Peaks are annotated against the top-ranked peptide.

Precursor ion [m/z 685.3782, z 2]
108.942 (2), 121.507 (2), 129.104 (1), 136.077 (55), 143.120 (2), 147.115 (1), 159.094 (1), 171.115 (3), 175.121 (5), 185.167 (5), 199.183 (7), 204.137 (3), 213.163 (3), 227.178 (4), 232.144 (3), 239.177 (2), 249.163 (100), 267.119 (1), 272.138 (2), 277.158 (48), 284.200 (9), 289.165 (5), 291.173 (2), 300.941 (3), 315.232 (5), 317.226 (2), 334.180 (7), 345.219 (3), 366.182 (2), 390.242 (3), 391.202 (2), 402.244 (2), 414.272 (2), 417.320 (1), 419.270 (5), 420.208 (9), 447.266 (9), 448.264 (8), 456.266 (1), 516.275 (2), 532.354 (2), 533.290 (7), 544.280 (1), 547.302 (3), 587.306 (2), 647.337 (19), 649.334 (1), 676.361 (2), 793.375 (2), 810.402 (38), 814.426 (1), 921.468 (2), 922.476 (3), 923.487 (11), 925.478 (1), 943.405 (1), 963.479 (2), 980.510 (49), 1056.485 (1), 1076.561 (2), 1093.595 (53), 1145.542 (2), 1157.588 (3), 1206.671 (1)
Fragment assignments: 175.121 = y1+; 289.165 = y2+; 420.208 = y3+; 533.290 = y4+; 647.337 = y5+; 810.402 = y6+; 923.487 = y7+; 980.510 = y8+; 1093.595 = y9+; 547.302 = y9++; 1206.671 = y10+; 277.158 = b2+; 390.242 = b3+; 447.266 = b4+; 272.138 = y2-NH3+; 793.375 = y6-NH3+; 963.479 = y8-NH3+; 1076.561 = y9-NH3+; 249.163 = a2+; 419.270 = a4+; 143.120 = internal-LG-CO; 171.115 = internal-LG; 199.183 = internal-IL-CO; 227.178 = internal-IL; 284.200 = internal-ILG; 334.180 = internal-GLY; 391.202 = internal-LYN; 136.077 = Imm-Y
Candidate peptides:
#1 YILGLYNLMNR 99%
Formula: C63H100N16O16S; Theoretical neutral mass: 1368.7224 Da; Cleavages seen: 10 of 10; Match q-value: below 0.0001; Precursor neutral mass: 1368.742 Da; Order taken from the database: none

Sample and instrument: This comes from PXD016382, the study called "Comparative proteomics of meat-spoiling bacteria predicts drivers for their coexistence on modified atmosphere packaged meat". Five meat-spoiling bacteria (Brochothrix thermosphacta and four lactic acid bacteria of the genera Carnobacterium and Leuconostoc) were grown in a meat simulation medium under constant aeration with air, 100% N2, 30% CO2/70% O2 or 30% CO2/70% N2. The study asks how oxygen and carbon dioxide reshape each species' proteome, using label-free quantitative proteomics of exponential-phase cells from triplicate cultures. Conditions of this sample: material: bacterial cells; medium: meat simulation medium; time: exponential growth phase. Proteolytic enzyme: trypsin. Which instrument and fragmentation? Q Exactive HF-X and HCD.